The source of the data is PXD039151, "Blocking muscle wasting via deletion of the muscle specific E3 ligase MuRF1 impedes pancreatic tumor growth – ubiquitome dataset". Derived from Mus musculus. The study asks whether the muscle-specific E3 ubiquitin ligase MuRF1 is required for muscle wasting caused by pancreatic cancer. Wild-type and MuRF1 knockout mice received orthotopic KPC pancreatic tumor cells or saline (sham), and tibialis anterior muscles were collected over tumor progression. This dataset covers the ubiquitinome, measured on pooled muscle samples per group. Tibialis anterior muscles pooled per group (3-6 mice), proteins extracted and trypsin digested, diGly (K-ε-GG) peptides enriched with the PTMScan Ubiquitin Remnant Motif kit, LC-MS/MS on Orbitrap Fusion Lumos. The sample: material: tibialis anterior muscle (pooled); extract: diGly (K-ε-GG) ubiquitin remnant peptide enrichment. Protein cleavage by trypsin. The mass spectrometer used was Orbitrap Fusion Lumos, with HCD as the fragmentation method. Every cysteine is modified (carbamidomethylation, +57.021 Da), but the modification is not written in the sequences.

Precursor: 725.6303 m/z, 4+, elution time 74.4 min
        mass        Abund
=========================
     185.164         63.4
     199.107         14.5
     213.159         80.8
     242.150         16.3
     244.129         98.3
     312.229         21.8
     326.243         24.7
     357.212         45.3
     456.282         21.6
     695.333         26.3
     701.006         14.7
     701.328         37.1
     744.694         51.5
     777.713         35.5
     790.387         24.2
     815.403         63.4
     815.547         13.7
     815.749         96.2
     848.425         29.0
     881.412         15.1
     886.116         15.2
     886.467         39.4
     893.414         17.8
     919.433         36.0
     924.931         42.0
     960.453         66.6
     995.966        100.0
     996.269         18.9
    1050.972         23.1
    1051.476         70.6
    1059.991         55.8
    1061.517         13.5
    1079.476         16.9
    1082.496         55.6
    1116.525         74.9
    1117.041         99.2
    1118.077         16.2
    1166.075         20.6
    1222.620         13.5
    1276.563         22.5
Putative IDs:
- SGVLVLVIQAASKEDLGHYECELVNR - 99%
Modified residues: only the fixed ones | Calculated monoisotopic mass: 2898.4909 Da | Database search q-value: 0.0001 | Source protein: Obscurin (Obscn, A2AAJ9) | Position in protein: 7111-7136 | Order not shown by the fragments: S1-V3, K13-D15, G17-H18, C21-R26
Identified fragments: 790.387: y6+, 919.433: y7+ +E, 1082.496: y8+ +Y, 1276.563: y10+ +GH, 695.333: y11++ +L, 881.412: y14++ +KED, 924.931: y15++ +S, 960.453: y16++ +A, 995.966: y17++ +A, 1059.991: y18++ +Q, 1116.525: y19++ +I, 744.694: y19+++, 1166.075: y20++ +V, 777.713: y20+++, 1222.620: y21++ +L, 815.403: y21+++, 848.425: y22+++ +V, 886.116: y23+++ +L, 244.129: b3+ +SGV, 357.212: b4+ +L, 456.282: b5+ +V, 1050.972: y18-H2O++, 1051.476: y18-NH3++, 185.164: internal VL-CO, 213.159: internal VL, 242.150: internal IQ, 312.229: internal VLV, 326.243: internal LVL